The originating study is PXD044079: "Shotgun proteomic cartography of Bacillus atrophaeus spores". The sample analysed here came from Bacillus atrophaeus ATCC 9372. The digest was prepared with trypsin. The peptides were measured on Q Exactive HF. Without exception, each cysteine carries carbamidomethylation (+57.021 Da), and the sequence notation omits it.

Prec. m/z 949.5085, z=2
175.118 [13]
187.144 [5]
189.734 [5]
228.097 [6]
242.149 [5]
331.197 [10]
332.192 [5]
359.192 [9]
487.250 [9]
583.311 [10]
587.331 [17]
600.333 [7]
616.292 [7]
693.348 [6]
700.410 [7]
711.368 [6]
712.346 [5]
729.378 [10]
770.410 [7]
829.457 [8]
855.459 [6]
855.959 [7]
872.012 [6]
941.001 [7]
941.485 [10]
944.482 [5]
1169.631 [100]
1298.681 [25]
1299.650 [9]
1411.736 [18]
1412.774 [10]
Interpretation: STGIQLEPKDELPAMIR - very strong
Mods: none | Error: +2.4 ppm | Cleavages seen: 10 of 16 | From protein: Nitroreductase domain-containing protein (BATR1942_19600, A0ABM5M415) | Residues whose order the peaks leave open: S1-T2, G3-I4, P8-K9, P13-I16
Fragment matches: 1169.631 [y10], 1298.681 [y11], 587.331 [y5], 175.118 [y1], 729.378 [b7], 331.197 [a4], 583.311 [b6-NH3], 487.250 [b5], 359.192 [b4], 829.457 [y7], 600.333 [b6], 700.410 [y6], 855.959 [y15²⁺ 13C], 770.410 [y13²⁺], 711.368 [b7-H2O], 228.097 [b3-H2O], 855.459 [y15²⁺], 944.482 [y8], 242.149 [internal-IQ], 712.346 [b7-NH3]